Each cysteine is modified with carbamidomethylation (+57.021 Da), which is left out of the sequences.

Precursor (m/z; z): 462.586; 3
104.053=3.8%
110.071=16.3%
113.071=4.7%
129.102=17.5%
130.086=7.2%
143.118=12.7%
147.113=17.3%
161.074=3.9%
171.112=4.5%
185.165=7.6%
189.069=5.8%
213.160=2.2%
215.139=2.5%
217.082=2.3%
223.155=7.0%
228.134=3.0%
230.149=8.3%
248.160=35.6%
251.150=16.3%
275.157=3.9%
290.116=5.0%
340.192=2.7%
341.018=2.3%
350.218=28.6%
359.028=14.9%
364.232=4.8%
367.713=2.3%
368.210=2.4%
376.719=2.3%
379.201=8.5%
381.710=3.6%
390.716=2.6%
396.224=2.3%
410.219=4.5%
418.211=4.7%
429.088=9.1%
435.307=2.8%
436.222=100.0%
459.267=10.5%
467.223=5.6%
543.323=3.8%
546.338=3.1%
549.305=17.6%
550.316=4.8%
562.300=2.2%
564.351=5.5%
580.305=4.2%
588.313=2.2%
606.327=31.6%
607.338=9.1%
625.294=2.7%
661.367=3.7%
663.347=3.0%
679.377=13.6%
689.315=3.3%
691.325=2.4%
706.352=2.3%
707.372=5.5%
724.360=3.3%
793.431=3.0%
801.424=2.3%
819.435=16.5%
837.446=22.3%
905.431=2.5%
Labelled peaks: 147.113 y1, 248.160 y2, 379.201 y3, 436.222 y4, 549.305 y5, 275.157 y5²⁺, 606.327 y6, 707.372 y7, 213.160 b2, 350.218 b3, 564.351 b5, 679.377 b6, 340.192 b6²⁺, 390.716 b7²⁺, 837.446 b8, 129.102 y1-H2O, 130.086 y1-NH3, 230.149 y2-H2O, 418.211 y4-H2O, 588.313 y6-H2O, 905.431 y9-H2O, 546.338 b5-H2O, 661.367 b6-H2O, 381.710 b7-H2O²⁺, 819.435 b8-H2O, 410.219 b8-H2O²⁺, 185.165 a2, 143.118 int. GI-CO, 161.074 int. GM-CO, 171.112 int. GI, 189.069 int. GM, 215.139 int. IT, 217.082 int. TD, 223.155 int. LH-CO, 228.134 int. GIG, 251.150 int. LH, 290.116 int. GMT, 364.232 int. LHI, 467.223 int. HITD, 104.053 immonium M, 110.071 immonium H
Best candidate: VLHITDTGIGMTK [0.99]
Theoretical neutral mass: 1384.7384 Da | Explained intensity: 82% | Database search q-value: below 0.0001 | From protein: Heat shock protein 83 (NEZAVI_LOCUS5334, A0A9P0H114) | Protein positions: 137-149

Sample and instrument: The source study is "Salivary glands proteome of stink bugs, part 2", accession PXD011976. The specimen is from Nezara viridula. Experimental condition: material: salivary glands; sex and stage: mature female; extract: soluble protein extract, trypsin digest. Proteolysis: trypsin. The mass spectrometer used for acquisition was Q Exactive Plus.